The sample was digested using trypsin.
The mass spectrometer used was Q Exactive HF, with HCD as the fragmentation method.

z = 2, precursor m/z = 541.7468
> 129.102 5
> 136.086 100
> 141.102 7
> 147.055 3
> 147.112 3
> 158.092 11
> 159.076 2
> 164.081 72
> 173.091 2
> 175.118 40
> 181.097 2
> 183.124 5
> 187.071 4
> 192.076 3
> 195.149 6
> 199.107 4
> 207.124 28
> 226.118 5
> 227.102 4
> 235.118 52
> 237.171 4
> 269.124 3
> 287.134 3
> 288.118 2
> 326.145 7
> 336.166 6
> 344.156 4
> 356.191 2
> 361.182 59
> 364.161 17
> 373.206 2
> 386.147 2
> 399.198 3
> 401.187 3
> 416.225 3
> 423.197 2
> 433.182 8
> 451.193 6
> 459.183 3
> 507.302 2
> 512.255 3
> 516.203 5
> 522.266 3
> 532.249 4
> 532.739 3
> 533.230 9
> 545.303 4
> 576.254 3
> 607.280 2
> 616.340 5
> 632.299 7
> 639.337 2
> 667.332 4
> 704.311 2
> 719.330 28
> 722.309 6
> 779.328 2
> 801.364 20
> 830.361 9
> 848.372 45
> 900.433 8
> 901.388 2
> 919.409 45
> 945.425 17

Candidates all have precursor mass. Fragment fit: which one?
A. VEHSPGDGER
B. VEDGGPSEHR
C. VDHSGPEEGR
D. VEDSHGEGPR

Choice A (VEHSPGDGER). The matched b and y ions number 6 for A, 1 for B, 3 for C and 1 for D.

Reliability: 95%
Annotation:
158.092,y(1)-NH3+
175.118,y(1)+
287.134,y(2)-NH3+
344.156,y(3)-NH3+
361.182,y(3)+
451.193,int(EHSP)
459.183,y(4)-NH3+
516.203,y(5)-NH3+
532.249,b(5)-H2O+
532.739,precursor-H2O++
533.230,y(5)+
607.280,b(6)+
722.309,b(7)+
779.328,b(8)+